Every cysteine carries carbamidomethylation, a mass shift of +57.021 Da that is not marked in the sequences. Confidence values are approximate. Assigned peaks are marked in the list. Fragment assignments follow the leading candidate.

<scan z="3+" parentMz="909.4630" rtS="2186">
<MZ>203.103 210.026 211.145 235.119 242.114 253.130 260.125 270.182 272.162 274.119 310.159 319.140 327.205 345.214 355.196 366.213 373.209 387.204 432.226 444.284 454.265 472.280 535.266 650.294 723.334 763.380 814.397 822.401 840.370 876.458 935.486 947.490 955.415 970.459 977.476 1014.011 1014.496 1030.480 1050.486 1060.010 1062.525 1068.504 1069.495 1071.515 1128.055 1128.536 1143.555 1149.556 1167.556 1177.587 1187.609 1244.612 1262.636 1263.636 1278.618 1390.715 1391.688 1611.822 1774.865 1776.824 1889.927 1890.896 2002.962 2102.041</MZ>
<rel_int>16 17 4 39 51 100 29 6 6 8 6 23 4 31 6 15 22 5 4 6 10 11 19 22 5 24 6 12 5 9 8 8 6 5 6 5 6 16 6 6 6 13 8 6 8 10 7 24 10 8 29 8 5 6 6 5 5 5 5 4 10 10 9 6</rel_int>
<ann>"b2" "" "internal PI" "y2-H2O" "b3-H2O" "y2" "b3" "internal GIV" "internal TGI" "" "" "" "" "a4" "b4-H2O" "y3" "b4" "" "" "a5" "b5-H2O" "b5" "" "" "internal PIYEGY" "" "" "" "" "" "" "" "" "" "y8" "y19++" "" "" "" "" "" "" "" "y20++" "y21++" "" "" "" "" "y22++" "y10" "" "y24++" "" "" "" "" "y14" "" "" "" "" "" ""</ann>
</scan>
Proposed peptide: TTGIVLDSGDGVSHTVPIYEGYVLPH
Conf.: high, 90%
Formula: C123H188N30O40; Mass error: +2.7 ppm; Matched intensity: 53%; Cleavages seen: 11 of 25; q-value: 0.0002; Order not fixed by the main ion series: S8-V12, S13-V16, P17-I18, Y19-V23, P25-H26

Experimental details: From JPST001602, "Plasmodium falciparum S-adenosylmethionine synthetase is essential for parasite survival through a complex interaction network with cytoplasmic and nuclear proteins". Proteolytic enzyme: trypsin. Dissociation method: HCD.